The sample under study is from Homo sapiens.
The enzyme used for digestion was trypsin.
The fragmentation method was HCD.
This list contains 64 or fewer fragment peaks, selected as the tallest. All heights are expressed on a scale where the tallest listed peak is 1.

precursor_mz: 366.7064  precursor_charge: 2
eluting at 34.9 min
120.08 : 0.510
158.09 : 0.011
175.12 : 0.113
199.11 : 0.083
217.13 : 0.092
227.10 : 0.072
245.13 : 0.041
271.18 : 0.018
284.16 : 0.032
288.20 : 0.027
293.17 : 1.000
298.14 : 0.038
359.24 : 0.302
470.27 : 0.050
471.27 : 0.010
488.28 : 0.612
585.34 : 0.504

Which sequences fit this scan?
FPEALR
Estimated confidence: very high

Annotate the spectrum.
| m/z | ion |
|---|---|
| 120.08 | immonium F |
| 158.09 | y1-NH3 |
| 175.12 | y1 |
| 199.11 | int PE-CO |
| 217.13 | a2 |
| 227.10 | int PE |
| 245.13 | b2 |
| 271.18 | y2-NH3 |
| 284.16 | y5-H2O^2 |
| 288.20 | y2 |
| 293.17 | y5^2 |
| 298.14 | int PEA |
| 359.24 | y3 |
| 470.27 | y4-H2O |
| 488.28 | y4 |
| 585.34 | y5 |

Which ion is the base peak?
The ion observed at m/z 293.17 is y5^2. It represents the last 5 residues (PEALR), charge 2+.

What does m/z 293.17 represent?
m/z 293.17 represents y5^2, namely the last 5 residues (PEALR), charge 2+.